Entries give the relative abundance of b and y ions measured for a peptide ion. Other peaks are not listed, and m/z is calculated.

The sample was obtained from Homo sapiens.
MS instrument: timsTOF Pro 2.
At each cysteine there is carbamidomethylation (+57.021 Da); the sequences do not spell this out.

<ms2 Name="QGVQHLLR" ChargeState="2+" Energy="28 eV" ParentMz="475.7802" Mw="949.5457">
<mz_values>538.346 666.405 822.494 401.287 765.473 288.203 413.214 776.441</mz_values>
<intensity_values>100.0 91.1 47.7 41.8 35.2 26.3 21.1 5.0</intensity_values>
<annotation>"y(4)+" "y(5)+" "y(7)+" "y(3)+" "y(6)+" "y(2)+" "b(4)+" "b(7)+"</annotation>
</ms2>

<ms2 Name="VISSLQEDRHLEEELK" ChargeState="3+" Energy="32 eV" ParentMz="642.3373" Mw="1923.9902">
<mz_values>856.926 913.468 813.410 713.352 769.894 518.282 260.197 584.801 647.325 649.323 500.308 760.409 213.160 768.886 527.288 1053.569 514.772 389.239 897.468 639.844 889.950 833.408 300.192 628.366 387.224 1168.596 449.237 1297.638 1028.537 1425.697 1407.723 583.302 1165.596 704.365 872.436 757.409</mz_values>
<intensity_values>100.0 17.7 15.4 6.8 5.9 5.2 4.7 4.5 3.8 3.8 3.6 3.1 2.6 2.5 2.5 2.4 2.4 2.2 2.2 2.0 1.7 1.5 1.2 1.1 1.1 1.0 0.9 0.7 0.6 0.5 0.4 0.4 0.3 0.2 0.2 0.2</intensity_values>
<annotation>"y(14)++" "y(15)++" "y(13)++" "y(11)++" "y(12)++" "y(4)+" "y(2)+" "y(9)++" "y(5)+" "y(10)++" "b(5)+" "y(6)+" "b(2)+" "b(13)++" "y(8)++" "y(8)+" "b(9)++" "y(3)+" "y(7)+" "b(11)++" "b(15)++" "b(14)++" "b(3)+" "b(6)+" "b(4)+" "y(9)+" "y(7)++" "y(10)+" "b(9)+" "y(11)+" "b(12)+" "b(10)++" "b(10)+" "b(12)++" "b(8)+" "b(7)+"</annotation>
</ms2>

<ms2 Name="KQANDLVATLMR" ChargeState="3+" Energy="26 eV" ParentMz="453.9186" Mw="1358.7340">
<mz_values>557.268 591.328 442.241 520.291 690.397 419.243 670.352 593.318 306.159 769.420</mz_values>
<intensity_values>100.0 51.1 40.1 31.8 31.6 23.8 23.8 22.6 15.5 10.0</intensity_values>
<annotation>"b(5)+" "y(5)+" "b(4)+" "y(4)+" "y(6)+" "y(3)+" "b(6)+" "b(11)++" "y(2)+" "b(7)+"</annotation>
</ms2>

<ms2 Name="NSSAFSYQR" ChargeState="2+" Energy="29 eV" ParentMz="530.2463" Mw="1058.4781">
<mz_values>858.410 700.341 553.273 771.378 303.178 466.241 289.114 945.442</mz_values>
<intensity_values>100.0 85.1 67.2 64.2 54.7 52.7 51.2 38.8</intensity_values>
<annotation>"y(7)+" "y(5)+" "y(4)+" "y(6)+" "y(2)+" "y(3)+" "b(3)+" "y(8)+"</annotation>
</ms2>

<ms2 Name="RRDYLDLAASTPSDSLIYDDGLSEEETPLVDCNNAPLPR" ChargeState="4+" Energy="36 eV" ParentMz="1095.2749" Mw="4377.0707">
<mz_values>578.282 631.828 1327.633 482.309 733.875 683.351 937.984 385.256 781.384 634.824 537.788 471.235 1134.543 272.172 667.389 941.462 581.304 553.346 1510.195 1392.154 1155.557 1019.516 1365.694 1612.267 1056.489 1507.199 881.442 723.870 1077.029 1074.569 1003.532</mz_values>
<intensity_values>100.0 82.2 77.6 75.0 73.7 59.9 59.2 56.6 54.6 52.0 47.4 45.4 45.4 42.1 40.8 40.8 40.1 38.8 38.8 35.5 34.2 30.9 27.0 26.3 23.7 22.4 15.8 13.8 12.5 11.8 5.9</intensity_values>
<annotation>"y(10)++" "b(11)++" "b(24)++" "y(4)+" "y(13)++" "y(12)++" "b(17)++" "y(3)+" "b(14)++" "y(11)++" "b(9)++" "y(8)++" "b(20)++" "y(2)+" "y(6)+" "y(8)+" "b(10)++" "y(5)+" "y(27)++" "b(25)++" "y(10)+" "b(18)++" "y(12)+" "b(29)++" "y(9)+" "b(27)++" "b(16)++" "b(13)++" "b(19)++" "b(9)+" "b(8)+"</annotation>
</ms2>

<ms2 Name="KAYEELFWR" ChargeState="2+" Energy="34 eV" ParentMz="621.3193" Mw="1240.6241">
<mz_values>1042.499 879.436 621.288 1113.536 361.198 881.440 508.267 621.351 492.245 750.393 734.372 363.203 1067.520</mz_values>
<intensity_values>100.0 52.7 45.7 41.2 37.9 32.8 28.9 27.3 22.2 21.5 17.4 11.9 2.9</intensity_values>
<annotation>"y(7)+" "y(6)+" "b(5)+" "y(8)+" "y(2)+" "b(7)+" "y(3)+" "y(4)+" "b(4)+" "y(5)+" "b(6)+" "b(3)+" "b(8)+"</annotation>
</ms2>

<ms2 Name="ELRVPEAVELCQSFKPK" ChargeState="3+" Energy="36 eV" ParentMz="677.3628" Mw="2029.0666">
<mz_values>447.756 795.436 1136.631 653.845 512.277 894.450 447.729 498.303 398.222 595.356 618.326 1007.534 724.399 1023.547 1136.577 519.329 1235.645 606.361 734.420 894.504</mz_values>
<intensity_values>100.0 79.4 68.0 61.1 57.7 53.7 53.1 45.7 45.1 42.3 41.1 40.0 38.3 35.4 31.4 29.7 28.0 25.1 22.9 12.0</intensity_values>
<annotation>"b(8)++" "b(7)+" "b(10)+" "y(11)++" "b(9)++" "y(7)+" "y(7)++" "b(4)+" "b(7)++" "b(5)+" "y(10)++" "y(8)+" "b(6)+" "b(9)+" "y(9)+" "y(4)+" "y(10)+" "y(5)+" "y(6)+" "b(8)+"</annotation>
</ms2>